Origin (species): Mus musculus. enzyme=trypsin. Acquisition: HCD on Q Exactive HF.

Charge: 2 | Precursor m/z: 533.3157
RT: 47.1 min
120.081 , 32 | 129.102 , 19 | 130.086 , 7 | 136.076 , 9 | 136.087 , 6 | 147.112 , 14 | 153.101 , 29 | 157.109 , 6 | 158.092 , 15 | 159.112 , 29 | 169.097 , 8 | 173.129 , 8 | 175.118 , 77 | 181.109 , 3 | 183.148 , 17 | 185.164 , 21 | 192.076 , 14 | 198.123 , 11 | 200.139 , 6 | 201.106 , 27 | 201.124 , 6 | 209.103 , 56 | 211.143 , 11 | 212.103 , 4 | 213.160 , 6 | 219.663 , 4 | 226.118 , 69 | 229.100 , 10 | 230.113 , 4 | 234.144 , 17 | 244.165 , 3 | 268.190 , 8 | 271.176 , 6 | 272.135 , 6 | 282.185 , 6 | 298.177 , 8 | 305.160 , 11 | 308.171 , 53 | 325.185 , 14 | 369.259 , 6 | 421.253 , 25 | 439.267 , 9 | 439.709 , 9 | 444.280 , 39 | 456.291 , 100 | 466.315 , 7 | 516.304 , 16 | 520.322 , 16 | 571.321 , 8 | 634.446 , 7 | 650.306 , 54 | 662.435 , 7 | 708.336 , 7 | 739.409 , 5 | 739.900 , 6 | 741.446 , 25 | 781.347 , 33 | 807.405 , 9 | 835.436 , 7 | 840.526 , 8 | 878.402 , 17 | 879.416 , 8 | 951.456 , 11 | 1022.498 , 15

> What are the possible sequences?
- PQVPSIPISK (99%)

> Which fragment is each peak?
- 147.112: y1
- 234.144: y2
- 444.280: y4
- 741.446: y7
- 226.118: b2
- 325.185: b3
- 129.102: y1-H2O
- 130.086: y1-NH3
- 198.123: a2